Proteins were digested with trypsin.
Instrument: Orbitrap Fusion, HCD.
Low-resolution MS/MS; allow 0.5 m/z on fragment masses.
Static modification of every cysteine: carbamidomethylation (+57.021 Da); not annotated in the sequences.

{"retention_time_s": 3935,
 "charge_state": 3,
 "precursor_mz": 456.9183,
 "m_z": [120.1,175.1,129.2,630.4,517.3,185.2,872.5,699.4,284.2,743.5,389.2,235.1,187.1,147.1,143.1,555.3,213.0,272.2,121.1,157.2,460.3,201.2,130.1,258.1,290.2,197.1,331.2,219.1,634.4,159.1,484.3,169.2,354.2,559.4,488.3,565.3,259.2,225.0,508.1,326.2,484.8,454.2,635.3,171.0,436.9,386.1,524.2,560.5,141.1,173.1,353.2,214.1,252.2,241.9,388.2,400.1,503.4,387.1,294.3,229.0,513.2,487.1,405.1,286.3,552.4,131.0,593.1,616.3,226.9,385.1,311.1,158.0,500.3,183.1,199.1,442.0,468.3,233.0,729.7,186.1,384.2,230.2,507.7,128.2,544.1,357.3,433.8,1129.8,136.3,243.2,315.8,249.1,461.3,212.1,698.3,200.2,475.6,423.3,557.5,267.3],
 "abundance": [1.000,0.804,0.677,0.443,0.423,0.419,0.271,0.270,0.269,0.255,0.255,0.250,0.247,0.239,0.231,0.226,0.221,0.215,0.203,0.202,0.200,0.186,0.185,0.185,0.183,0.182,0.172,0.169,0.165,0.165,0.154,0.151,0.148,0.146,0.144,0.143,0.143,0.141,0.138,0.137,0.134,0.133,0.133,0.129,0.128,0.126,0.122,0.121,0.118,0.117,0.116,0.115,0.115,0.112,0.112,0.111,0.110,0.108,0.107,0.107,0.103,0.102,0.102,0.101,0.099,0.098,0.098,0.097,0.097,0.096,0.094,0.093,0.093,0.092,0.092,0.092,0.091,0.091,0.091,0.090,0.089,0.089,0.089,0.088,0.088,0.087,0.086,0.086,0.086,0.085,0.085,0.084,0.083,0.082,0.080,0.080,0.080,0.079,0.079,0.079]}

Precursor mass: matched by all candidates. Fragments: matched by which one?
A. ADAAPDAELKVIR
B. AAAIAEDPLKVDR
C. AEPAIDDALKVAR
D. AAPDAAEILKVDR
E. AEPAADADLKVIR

AAPDAAEILKVDR, choice D.

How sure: 99%
Ions assigned:
- 143.1: b2+
- 175.1: y1+
- 249.1: b6++
- 290.2: y2+
- 389.2: y3+
- 436.9: y7++
- 500.3: y4-NH3+
- 507.7: y9++
- 517.3: y4+
- 565.3: y10++
- 630.4: y5+
- 743.5: y6+
- 872.5: y7+